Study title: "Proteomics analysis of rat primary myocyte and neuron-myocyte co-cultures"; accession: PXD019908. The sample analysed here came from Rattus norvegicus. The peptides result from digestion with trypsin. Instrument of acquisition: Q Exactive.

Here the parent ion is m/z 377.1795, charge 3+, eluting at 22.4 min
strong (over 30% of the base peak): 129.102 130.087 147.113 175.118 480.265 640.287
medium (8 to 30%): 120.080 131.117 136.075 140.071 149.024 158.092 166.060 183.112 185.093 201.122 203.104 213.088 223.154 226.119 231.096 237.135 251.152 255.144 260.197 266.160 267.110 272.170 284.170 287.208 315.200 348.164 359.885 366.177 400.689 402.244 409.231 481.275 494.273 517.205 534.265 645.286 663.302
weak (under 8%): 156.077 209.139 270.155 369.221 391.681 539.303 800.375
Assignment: TEVHESYHK, confident, 99%
Modified residues: none; Chemical formula: C49H72N14O17; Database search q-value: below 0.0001; Protein match: Peroxisomal acyl-coenzyme A oxidase 1 (Acox1, P07872); Location: 644-652; Order taken from the database: T1-E2, S6-Y7
Labelled peaks: 129.102 y1-18; 147.113 y1; 130.087 y1-17; 203.104 a2; 663.302 y5; 284.170 y2; 136.075 immonium Y; 266.160 y2-18; 400.689 y6^2; 231.096 b2; 517.205 internal-HESY; 366.177 internal-EVH; 348.164 internal-EVH-18; 534.265 y4; 213.088 b2-18; 800.375 y6; 391.681 y6-18^2